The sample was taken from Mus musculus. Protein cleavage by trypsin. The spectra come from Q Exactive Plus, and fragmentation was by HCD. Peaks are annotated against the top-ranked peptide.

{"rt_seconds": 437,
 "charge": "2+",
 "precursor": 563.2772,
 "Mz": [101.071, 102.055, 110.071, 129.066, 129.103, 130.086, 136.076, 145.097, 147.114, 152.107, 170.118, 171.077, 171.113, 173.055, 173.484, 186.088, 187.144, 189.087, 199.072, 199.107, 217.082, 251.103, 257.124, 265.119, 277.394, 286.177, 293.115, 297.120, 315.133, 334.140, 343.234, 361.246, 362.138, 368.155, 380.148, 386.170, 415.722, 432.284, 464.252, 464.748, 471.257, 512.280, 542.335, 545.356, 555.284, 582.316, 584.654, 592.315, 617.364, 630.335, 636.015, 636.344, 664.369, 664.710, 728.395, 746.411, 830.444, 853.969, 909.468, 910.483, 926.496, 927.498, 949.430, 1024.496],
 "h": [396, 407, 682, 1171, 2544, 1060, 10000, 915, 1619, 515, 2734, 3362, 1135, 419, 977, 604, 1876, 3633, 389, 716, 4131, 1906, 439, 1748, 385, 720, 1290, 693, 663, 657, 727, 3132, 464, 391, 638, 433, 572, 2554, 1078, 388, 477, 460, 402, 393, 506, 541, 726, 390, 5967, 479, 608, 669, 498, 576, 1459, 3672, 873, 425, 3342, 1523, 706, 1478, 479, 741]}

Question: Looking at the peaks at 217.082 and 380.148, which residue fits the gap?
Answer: The spacing comes out at 163.066. That corresponds to tyrosine (Y), residue mass 163.063.

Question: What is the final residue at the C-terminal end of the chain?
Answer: Residue: lysine (K).

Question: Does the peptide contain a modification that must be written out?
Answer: Yes; hydroxyisobutyrylation on K8.

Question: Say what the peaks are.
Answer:
136.08	imm. Y
617.36	y(5)
217.08	b(2)
746.41	y(6)
189.09	a(2)
909.47	y(7)
361.25	y(2)
432.28	y(3)
129.10	y(1)-H2O
265.12	int YE-CO
147.11	y(1)
728.40	y(6)-H2O
293.12	int YE
130.09	y(1)-NH3
1024.50	y(8)
343.23	y(2)-H2O
286.18	int AK(hib)
297.12	int EGQ-H2O
315.13	int EGQ
380.15	b(3)
186.09	int GQ
471.26	int GQAK(hib)
362.14	b(3)-H2O
257.12	int GQA
386.17	int EGQA
102.06	imm. E
542.34	y(4)-H2O
101.07	imm. Q
199.07	b(2)-H2O

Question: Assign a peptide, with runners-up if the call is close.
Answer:
1. TDYEGQAK(hib)K (prob. 0.90)

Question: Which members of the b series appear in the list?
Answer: b2 and b3.

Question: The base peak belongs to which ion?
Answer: m/z 136.076: imm. Y, the immonium ion of tyrosine.